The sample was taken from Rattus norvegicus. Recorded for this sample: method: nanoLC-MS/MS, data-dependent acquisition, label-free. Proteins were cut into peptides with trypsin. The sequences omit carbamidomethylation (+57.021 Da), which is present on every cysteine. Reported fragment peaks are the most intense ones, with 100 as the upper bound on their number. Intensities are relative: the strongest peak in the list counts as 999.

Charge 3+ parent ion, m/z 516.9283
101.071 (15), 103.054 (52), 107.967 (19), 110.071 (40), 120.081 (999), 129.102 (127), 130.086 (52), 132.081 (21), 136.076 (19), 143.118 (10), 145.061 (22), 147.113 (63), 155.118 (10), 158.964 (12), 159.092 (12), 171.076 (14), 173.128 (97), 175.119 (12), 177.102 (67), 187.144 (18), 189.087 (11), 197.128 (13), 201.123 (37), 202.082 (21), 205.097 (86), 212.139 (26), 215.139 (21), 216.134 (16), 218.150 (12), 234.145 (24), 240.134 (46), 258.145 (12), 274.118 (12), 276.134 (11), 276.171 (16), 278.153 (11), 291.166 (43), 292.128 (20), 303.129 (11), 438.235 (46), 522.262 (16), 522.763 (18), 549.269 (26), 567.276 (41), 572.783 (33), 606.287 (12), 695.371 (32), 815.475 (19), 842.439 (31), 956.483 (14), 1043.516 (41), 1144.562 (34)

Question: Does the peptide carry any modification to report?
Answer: None to report.

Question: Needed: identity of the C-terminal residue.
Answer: That is lysine (K).

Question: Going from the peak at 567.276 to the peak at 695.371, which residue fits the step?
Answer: Gap: 128.095 | Match: lysine (K) | Residue mass: 128.095

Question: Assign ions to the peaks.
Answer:
120.081	F immonium
129.102	y1-H2O
173.128	int. SL-CO
205.097	b2
177.102	a2
147.113	y1
130.086	y1-NH3
240.134	int. KE-H2O
438.235	y4
291.166	y3
567.276	y5
1043.516	y9
201.123	int. SL
1144.562	y10
572.783	y10++
695.371	y6
842.439	y7
549.269	y5-H2O
234.145	y2
145.061	int. GS
202.082	int. SN
215.139	int. LT
292.128	b3
187.144	int. LT-CO
522.763	y9++ iso1
522.262	y9++
276.171	int. FK
216.134	y2-H2O
956.483	y8
171.076	int. TS-H2O
197.128	int. LT-H2O
274.118	b3-H2O
258.145	int. KE
189.087	int. TS
303.129	int. TSN

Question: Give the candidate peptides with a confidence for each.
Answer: FGSLTSNFKEFGSK (high, 99%)

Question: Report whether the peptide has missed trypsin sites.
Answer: The enzyme failed to cut after K9, giving a count of 1.

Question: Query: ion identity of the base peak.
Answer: The annotation at m/z 120.081 is F immonium, which stands for the immonium ion of phenylalanine.

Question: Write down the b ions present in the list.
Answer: b2 and b3.